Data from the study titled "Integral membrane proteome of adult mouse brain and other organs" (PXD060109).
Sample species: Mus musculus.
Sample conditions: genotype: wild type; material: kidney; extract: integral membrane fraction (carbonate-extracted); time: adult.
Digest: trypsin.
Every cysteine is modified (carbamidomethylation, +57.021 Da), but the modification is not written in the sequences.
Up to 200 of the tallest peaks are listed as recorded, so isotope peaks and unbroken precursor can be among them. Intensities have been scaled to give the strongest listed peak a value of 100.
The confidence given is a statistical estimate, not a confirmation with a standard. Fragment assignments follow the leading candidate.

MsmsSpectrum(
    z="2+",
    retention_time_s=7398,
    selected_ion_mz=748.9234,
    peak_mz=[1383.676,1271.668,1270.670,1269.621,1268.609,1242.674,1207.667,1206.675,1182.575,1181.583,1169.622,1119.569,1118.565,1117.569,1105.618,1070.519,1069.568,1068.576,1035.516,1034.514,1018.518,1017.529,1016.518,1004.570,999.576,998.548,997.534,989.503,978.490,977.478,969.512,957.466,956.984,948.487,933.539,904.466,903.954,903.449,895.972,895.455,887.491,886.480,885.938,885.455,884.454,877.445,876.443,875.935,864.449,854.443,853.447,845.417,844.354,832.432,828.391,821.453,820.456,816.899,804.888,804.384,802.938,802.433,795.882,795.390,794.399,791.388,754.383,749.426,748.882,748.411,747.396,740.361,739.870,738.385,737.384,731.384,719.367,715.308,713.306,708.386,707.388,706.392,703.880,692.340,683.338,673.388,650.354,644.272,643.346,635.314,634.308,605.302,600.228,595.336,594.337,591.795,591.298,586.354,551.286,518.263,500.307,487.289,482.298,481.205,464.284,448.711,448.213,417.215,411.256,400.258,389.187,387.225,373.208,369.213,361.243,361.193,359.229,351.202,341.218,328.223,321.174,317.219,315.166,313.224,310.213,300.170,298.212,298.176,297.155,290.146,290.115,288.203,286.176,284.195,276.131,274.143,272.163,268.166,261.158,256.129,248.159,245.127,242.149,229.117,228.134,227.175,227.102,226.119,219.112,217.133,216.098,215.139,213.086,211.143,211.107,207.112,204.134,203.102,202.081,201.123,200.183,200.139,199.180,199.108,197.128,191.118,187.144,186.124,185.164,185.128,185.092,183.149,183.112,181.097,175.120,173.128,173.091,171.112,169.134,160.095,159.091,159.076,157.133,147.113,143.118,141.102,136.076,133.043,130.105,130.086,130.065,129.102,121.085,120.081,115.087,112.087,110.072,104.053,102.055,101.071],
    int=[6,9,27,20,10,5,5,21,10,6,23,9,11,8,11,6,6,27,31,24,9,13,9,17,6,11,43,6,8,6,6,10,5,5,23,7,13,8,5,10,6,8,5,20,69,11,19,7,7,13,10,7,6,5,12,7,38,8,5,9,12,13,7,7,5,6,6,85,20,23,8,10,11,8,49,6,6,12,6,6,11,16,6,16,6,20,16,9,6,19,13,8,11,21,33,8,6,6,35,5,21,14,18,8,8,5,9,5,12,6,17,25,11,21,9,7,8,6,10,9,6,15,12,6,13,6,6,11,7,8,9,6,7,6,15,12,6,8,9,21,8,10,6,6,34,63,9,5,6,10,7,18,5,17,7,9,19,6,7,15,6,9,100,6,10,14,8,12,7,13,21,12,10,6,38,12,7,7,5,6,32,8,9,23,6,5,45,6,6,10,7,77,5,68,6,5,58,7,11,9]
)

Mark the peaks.
  199.180 a2
  129.102 y1-18
  884.454 y8
  120.081 Imm-F
  227.175 b2
  737.384 y7
  997.534 y9
  820.456 y8-64
  551.286 y5
  1270.670 y12
  1068.576 y10
  387.225 internal LTTA
  1169.622 y11
  147.113 y1
  933.539 y9-64
  500.307 b5
  1206.675 y12-64
  885.455 y8 isotope
  673.388 y7-64
  204.134 y2
  482.298 b5-18
  650.354 y6
  317.219 y3
  487.289 y5-64
  310.213 b3-18
  411.256 b4-18
  186.124 y2-18
  1105.618 y11-64
  130.086 y1-17
  328.223 b3
  1271.668 y12 isotope
  268.166 internal TAL-18
  738.385 y7 isotope
  286.176 internal TAL
  104.053 Imm-M
  821.453 y8-64 isotope
  200.183 a2 isotope
  586.354 y6-64
  130.105 y1-18 isotope
  400.258 y4-64
  121.085 Imm-F isotope

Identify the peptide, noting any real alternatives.
ILTTALFSVSM[Oxidation]LGK (confidence 99%)

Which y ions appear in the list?
y1, y2, y3, y5, y6, y7, y8, y9, y10, y11 and y12.

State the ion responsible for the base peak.
The ion a2 gives the peak at m/z 199.180; it corresponds to the first 2 residues (IL), charge 1+, minus CO.